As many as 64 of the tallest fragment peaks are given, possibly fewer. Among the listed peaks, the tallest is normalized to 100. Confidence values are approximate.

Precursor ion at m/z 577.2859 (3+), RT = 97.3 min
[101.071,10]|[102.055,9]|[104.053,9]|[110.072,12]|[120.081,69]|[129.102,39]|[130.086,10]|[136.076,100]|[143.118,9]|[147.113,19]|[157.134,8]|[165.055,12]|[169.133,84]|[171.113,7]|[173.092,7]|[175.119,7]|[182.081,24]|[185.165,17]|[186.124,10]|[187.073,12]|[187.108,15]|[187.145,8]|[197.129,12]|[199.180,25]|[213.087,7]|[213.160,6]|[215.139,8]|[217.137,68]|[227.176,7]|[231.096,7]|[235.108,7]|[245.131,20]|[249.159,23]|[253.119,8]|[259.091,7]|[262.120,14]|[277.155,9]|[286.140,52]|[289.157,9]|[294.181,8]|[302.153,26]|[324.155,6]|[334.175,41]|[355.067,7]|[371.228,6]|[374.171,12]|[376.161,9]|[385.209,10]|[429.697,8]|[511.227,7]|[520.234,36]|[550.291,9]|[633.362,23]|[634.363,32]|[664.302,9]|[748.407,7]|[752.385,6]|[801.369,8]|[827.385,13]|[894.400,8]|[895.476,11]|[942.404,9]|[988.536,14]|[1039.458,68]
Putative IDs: {"LMGLYLPDGGHLSHGY": "90%"}
Molecular formula: C79H116N20O22S | Calculated mass: 1728.8294 Da | Precursor mass error: +3.7 ppm | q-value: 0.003 | Termini: one end was not made by the enzyme
Assigned peaks:
182.081 y1
376.161 y3
827.385 y8
942.404 y9
1039.458 y10
520.234 y10 2+
245.131 b2
302.153 b3
511.227 y10-H2O 2+
217.137 a2
334.175 int GLY
104.053 imm. M
110.072 imm. H
136.076 imm. Y

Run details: Peptides were generated by digestion with trypsin. Precursor fragmentation: HCD.